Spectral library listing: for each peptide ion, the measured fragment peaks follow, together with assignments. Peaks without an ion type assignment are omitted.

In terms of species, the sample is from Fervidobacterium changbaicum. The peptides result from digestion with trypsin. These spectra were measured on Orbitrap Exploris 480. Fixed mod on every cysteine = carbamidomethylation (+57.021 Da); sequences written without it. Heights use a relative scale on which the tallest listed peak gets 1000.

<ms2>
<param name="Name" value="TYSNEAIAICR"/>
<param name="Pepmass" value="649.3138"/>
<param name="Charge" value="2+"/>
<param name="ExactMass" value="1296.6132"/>
<mz_array>133.043 136.076 175.119 202.083 237.123 265.118 315.128 318.125 331.124 335.149 352.153 402.161 448.238 502.240 519.273 632.355 703.391 832.435 946.481 1016.492 1033.510</mz_array>
<intensity_array>55 260 146 62 1000 221 36 44 48 90 47 52 101 38 296 280 361 167 208 56 706</intensity_array>
<label>"C(cam) immonium" "Y immonium" "y1+" "internal SN" "a2+" "b2+" "internal NEA" "y2-NH3+" "internal SNE" "y2+" "b3+" "internal SNEA" "y3+" "y4-NH3+" "y4+" "y5+" "y6+" "y7+" "y8+" "y9-NH3+" "y9+"</label>
</ms2>
Match confidence: 99%

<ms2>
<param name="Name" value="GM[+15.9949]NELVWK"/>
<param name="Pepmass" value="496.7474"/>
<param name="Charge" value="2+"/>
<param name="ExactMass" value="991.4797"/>
<mz_array>129.103 130.086 141.066 147.113 159.092 205.064 273.174 316.166 333.193 357.179 432.258 456.244 464.750 528.315 545.345 596.303 674.391 788.437 828.375</mz_array>
<intensity_array>650 299 265 539 231 210 127 117 674 272 708 160 137 79 1000 96 87 374 160</intensity_array>
<label>"y1-H2O+" "y1-NH3+" "b2-CH4SO+" "y1+" "W immonium" "b2+" "y4++" "y2-NH3+" "y2+" "internal NEL" "y3+" "internal NELV" "prec-CH4SO++" "y4-NH3+" "y4+" "b6-CH4SO+" "y5+" "y6+" "b7-H2O+"</label>
</ms2>
Match confidence: 99%

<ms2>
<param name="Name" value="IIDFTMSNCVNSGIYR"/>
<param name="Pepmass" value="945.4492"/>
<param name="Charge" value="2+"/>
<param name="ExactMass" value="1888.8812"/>
<mz_array>175.120 199.181 342.202 364.149 709.372 968.447 1082.502 1083.508 1169.533 1300.564 1401.612 1402.611 1663.727</mz_array>
<intensity_array>230 457 717 257 269 281 287 307 1000 710 347 489 506</intensity_array>
<label>"y1+" "a2+" "b3+" "internal DFT" "y6+" "y8+" "y9+" "y9+ M+1" "y10+" "y11+" "y12+" "y12+ M+1" "y14+"</label>
</ms2>
Match confidence: 99%